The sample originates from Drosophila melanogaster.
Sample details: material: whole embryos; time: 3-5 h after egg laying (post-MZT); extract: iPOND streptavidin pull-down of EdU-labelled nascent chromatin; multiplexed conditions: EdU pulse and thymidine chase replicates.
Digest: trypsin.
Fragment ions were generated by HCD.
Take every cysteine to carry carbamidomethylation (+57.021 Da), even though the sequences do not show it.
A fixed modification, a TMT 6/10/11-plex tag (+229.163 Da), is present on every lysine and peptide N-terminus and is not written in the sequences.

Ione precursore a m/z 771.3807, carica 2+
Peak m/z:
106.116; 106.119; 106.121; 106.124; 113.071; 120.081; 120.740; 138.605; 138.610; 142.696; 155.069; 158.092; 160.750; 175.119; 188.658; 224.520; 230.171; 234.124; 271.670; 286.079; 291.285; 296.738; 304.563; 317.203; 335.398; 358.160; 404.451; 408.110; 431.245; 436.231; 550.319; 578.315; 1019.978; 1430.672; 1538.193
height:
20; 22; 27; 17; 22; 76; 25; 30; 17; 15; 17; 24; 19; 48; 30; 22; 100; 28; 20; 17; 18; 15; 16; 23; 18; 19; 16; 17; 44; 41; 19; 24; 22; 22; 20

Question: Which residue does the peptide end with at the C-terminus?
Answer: R = arginine.

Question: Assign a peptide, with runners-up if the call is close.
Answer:
1. SNFIEGNDNFR: 98%

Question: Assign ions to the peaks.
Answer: Imm-F 120.081 | y1-NH3 158.092 | y1 175.119 | tag ion 230.171 | b1 317.203 | b2 431.245 | y3 436.231 | a3 550.319 | b3 578.315

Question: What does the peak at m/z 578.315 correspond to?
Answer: The peak at m/z 578.315 belongs to b3, i.e. the first 3 residues (SNF), charge 1+.

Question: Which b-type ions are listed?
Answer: b1, b2 and b3.

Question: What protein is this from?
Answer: IP16222p1 (CG5792-RD, G4LU74), residues 34 to 44; it is shared, with other genes numbering 2.